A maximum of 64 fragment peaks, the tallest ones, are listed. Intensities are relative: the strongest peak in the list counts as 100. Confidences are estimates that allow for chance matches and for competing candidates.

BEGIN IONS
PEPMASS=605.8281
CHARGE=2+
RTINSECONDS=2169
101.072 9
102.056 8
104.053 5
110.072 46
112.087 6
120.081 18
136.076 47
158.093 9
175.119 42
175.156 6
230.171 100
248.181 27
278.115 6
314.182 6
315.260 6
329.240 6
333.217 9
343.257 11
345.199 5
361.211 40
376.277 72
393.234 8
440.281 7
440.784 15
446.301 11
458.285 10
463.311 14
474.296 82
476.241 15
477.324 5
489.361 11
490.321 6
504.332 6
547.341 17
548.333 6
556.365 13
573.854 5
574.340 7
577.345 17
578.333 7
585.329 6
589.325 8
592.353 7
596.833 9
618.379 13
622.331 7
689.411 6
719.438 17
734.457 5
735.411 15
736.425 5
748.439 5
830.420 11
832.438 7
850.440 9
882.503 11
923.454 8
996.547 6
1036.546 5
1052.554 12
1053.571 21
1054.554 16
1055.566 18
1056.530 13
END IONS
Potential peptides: {"(tmt)-MN(deam)LGVGAYR": "65%", "(tmt)-MLDNLGYR": "30%"}
Different peptides fit this precursor.
Labelled peaks (first sequence): 104.053 Imm-M, 112.087 Imm-R-17, 136.076 Imm-Y, 158.093 y1-17, 175.119 y1, 230.171 tag ion, 333.217 a1, 361.211 b1, 476.241 b2, 589.325 b3, 622.331 y6, 735.411 y7, 850.440 y8, 1036.546 b8

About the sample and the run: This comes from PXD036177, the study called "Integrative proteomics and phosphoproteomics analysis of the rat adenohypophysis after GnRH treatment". Source organism: Rattus norvegicus. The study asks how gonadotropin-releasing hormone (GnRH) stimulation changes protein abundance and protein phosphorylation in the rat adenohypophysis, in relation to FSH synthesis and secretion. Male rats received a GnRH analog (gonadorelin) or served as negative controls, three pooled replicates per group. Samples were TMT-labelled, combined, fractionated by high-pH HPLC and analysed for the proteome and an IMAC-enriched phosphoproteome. Sample conditions: material: adenohypophysis; multiplexed conditions: negative control and GnRH (gonadorelin) treated. The protease used was trypsin. Spectra were acquired by HCD fragmentation; the instrument was Q Exactive HF.